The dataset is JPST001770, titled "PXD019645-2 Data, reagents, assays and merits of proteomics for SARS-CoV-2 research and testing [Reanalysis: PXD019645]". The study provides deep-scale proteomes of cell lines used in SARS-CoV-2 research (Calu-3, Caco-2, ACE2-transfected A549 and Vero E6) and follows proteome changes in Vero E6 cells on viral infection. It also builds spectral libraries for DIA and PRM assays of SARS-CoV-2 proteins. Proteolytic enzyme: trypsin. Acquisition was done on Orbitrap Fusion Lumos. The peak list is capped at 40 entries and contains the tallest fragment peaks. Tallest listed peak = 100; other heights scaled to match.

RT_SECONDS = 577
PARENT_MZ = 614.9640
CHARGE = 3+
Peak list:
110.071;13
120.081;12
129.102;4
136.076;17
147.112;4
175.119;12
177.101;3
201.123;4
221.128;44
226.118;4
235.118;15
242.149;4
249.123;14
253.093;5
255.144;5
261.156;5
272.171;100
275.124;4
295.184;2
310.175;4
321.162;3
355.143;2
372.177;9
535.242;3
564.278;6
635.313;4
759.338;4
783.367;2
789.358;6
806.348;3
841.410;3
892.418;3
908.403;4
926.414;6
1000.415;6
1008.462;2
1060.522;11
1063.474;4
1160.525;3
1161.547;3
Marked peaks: 175.119 = y1 +R; 272.171 = y2 +P; 1060.522 = y9; 249.123 = b2 +TF; 1008.462 = b8; 255.144 = y2-NH3; 221.128 = a2; 226.118 = PQ internal; 235.118 = PH internal; 275.124 = HH internal; 372.177 = PHH internal; 535.242 = YPHH internal; 110.071 = imm H; 120.081 = imm F; 136.076 = imm Y
Peptide: TFYPHHPQMLGFDPR, probability 0.90
Intensity explained: 73%
Bonds covered: 5 of 14
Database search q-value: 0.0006
Residues whose order the peaks leave open: T1-F2, Y3-H6, P7-Q8, M9-D13